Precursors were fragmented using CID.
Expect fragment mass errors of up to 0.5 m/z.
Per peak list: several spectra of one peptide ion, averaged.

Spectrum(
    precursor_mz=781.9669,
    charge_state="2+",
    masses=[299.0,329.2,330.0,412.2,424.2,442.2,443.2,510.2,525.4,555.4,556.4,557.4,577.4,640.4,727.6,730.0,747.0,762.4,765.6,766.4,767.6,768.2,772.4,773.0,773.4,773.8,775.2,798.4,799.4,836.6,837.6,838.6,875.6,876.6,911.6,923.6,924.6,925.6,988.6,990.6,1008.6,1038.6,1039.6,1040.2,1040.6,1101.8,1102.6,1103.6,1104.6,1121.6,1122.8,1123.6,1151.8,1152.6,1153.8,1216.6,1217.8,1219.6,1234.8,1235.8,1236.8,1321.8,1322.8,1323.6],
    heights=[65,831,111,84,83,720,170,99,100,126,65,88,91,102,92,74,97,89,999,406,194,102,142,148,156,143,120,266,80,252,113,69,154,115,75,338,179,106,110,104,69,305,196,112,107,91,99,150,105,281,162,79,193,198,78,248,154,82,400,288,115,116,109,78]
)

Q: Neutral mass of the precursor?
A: A neutral mass of 1561.919 Da follows from (m/z − 1.00728) × 2.

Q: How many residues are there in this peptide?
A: Residue count: 15.

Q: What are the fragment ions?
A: 329.2 is y3 +PGR | 442.2 is y4 +L | 555.4 is y5 +L | 765.6 is y7 +PL | 836.6 is y8 +A | 923.6 is y9 +S | 1038.6 is y10 +D | 1151.8 is y11 +L | 1321.8 is y13 +GL | 299.0 is b3 +LQG | 412.2 is b4 +L | 525.4 is b5 +L | 640.4 is b6 +D | 727.6 is b7 +S | 798.4 is b8 +A | 1008.6 is b10 +PL | 1121.6 is b11 +L | 1234.8 is b12 +L | 424.2 is y4-H2O | 990.6 is b10-H2O | 1103.6 is b11-H2O | 1216.6 is b12-H2O | 773.0 is precursor-H2O^2 | 443.2 is y4 iso1 | 766.4 is y7 iso1 | 799.4 is b8 iso1 | 837.6 is y8 iso1 | 924.6 is y9 iso1 | 1039.6 is y10 iso1 | 1235.8 is b12 iso1 | 1322.8 is y13 iso1

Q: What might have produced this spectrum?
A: LQGLLDSAPLLLPGR
Assignment confidence: confident, 99%

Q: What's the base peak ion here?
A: What appears at m/z 765.6 is y7, namely the last 7 residues (PLLLPGR), charge 1+.

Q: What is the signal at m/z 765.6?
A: The ion y7 gives the peak at m/z 765.6; it corresponds to the last 7 residues (PLLLPGR), charge 1+.

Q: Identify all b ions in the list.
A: b3, b4, b5, b6, b7, b8, b10, b11 and b12.